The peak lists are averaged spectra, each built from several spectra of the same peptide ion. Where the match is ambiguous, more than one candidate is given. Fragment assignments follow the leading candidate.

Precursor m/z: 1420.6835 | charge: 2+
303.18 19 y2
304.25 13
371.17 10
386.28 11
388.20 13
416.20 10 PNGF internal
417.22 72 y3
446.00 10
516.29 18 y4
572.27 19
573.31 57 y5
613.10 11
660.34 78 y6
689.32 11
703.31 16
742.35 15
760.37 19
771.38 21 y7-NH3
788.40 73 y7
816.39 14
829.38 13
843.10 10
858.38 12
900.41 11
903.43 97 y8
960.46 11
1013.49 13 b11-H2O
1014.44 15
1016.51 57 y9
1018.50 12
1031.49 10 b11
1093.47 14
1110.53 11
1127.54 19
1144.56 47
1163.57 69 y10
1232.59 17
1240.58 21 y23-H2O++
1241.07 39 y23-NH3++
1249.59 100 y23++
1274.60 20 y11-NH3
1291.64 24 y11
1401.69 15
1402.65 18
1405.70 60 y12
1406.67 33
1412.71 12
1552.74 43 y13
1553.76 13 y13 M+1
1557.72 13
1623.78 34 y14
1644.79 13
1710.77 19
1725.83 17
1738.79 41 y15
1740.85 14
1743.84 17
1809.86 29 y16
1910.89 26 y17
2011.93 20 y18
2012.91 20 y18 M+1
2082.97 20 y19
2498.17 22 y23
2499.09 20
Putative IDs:
#1 GVSVPNGFATTADAFNQFLDQSGVNQR (confidence 0.99)
Modified residues: none
Formula: C123H186N36O42
Monoisotopic mass: 2839.3525 Da
Explained intensity: 67%
Backbone bonds with an ion: 19 of 26
Source protein: Phosphoenolpyruvate synthase (ppsA, P23538)
Residues: 42-68
Taxon: Escherichia coli
Residues whose order the peaks leave open: G1-V4, P5-F8, Q26-R27

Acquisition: Sample source (organism): Escherichia coli. The fragmentation method was HCD.